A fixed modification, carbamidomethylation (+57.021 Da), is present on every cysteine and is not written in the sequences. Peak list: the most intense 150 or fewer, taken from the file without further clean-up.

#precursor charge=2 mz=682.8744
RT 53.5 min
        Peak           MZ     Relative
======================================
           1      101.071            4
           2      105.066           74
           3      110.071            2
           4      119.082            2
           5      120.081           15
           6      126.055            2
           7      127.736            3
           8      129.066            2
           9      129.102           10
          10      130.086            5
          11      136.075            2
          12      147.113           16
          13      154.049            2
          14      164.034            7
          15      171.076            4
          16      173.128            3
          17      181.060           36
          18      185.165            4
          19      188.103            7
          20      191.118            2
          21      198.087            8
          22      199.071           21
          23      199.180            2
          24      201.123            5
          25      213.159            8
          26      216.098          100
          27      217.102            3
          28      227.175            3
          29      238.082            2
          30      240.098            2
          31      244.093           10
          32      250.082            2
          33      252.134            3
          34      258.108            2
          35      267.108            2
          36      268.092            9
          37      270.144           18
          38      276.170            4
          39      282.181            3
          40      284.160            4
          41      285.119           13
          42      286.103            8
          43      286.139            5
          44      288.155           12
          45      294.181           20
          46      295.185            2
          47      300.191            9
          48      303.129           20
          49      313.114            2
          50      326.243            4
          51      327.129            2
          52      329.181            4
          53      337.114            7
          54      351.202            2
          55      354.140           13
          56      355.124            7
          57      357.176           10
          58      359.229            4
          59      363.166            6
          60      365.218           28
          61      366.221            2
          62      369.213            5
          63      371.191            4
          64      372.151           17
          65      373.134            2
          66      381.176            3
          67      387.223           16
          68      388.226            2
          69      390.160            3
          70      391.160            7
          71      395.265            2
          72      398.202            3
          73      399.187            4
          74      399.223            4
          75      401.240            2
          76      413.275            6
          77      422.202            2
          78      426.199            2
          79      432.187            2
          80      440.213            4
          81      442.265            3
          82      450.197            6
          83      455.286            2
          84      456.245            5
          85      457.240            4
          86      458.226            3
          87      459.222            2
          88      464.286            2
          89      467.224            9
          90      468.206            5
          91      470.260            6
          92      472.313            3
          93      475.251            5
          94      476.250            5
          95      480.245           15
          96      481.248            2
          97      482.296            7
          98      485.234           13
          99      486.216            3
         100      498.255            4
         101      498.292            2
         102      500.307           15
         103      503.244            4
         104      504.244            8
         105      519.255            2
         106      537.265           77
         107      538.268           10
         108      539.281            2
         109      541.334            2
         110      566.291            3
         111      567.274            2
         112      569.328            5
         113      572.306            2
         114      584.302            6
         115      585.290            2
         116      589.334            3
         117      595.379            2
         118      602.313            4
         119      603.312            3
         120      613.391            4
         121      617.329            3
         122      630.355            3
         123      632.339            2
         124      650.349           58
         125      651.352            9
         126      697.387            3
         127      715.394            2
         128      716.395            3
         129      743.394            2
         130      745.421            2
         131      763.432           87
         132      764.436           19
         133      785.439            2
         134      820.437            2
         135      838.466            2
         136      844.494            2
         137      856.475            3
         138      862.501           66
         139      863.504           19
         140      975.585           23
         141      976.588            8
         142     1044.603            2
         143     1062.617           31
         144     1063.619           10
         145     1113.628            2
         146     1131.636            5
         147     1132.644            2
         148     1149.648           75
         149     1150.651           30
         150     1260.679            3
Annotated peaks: y1 +K at 147.113, y2 +F at 294.181, y3 +A at 365.218, y4 +D at 480.245, y5 +G at 537.265, y6 +I at 650.349, y7 +L at 763.432, y8 +V at 862.501, y9 +L at 975.585, y10 +S at 1062.617, y11 +S at 1149.648, b2 +SQ at 216.098, b3 +S at 303.129, b4 +S at 390.160, b5 +L at 503.244, b6 +V at 602.313, b7 +L at 715.394, y1-H2O at 129.102, y1-NH3 at 130.086, y2-H2O at 276.170, y5-H2O at 519.255, y6-H2O at 632.339, y7-H2O at 745.421, y8-H2O at 844.494, y10-H2O at 1044.603, y11-H2O at 1131.636, y12-NH3 at 1260.679, y12-H2O^2+ at 630.355, b2-H2O at 198.087, b2-NH3 at 199.071, b3-H2O at 285.119, b3-NH3 at 286.103, b4-H2O at 372.151, b4-NH3 at 373.134, b5-H2O at 485.234, b5-NH3 at 486.216, b6-H2O at 584.302, b6-NH3 at 585.290, b7-H2O at 697.387, a2 at 188.103, a5 at 475.251, internal SL-CO at 173.128, internal LV-CO at 185.165, internal LI-CO at 199.180, internal SL at 201.123, internal LV at 213.159, internal LI at 227.175, internal GDA at 244.093, internal SSL-H2O at 270.144, internal SLV-H2O at 282.181, internal IGD at 286.139, internal SSL at 288.155, internal SLV at 300.191, internal LVL at 326.243, internal IGDA at 357.176, internal SSLV at 387.223, internal GDAF at 391.160, internal LIGD at 399.223, internal SLVL at 413.275, imm Q at 101.071, imm F at 120.081, b2 isotope at 217.102, y2 isotope at 295.185, y3 isotope at 366.221, internal SSLV isotope at 388.226, y4 isotope at 481.248, y5 isotope at 538.268, y6 isotope at 651.352, y7 isotope at 764.436, y8 isotope at 863.504, y9 isotope at 976.588, y10 isotope at 1063.619, y11-H2O isotope at 1132.644, y11 isotope at 1150.651
Putative peptide: SQSSLVLIGDAFK [very strong, 99%]
Modifications: none | Calculated monoisotopic mass: 1363.7347 Da | Intensity explained: 73% | Cleavages seen: 11 of 12 | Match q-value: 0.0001 | Protein's organism: Homo sapiens | Observed mass: 1363.734 Da | Order not shown by the fragments: S1-Q2

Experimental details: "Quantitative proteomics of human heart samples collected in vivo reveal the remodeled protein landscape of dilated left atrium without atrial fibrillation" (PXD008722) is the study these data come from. Biological source: Homo sapiens. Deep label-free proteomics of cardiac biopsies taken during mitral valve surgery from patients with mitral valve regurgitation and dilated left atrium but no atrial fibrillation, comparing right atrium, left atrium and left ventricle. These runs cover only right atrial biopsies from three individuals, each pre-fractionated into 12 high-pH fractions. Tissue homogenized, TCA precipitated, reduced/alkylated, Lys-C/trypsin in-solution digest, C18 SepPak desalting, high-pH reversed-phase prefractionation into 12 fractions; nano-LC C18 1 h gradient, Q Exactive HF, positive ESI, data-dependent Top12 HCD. Sample details: material: right atrium biopsy; clinical group: mitral valve regurgitation; fraction: 4. Proteins were digested with trypsin. Frag. method: HCD.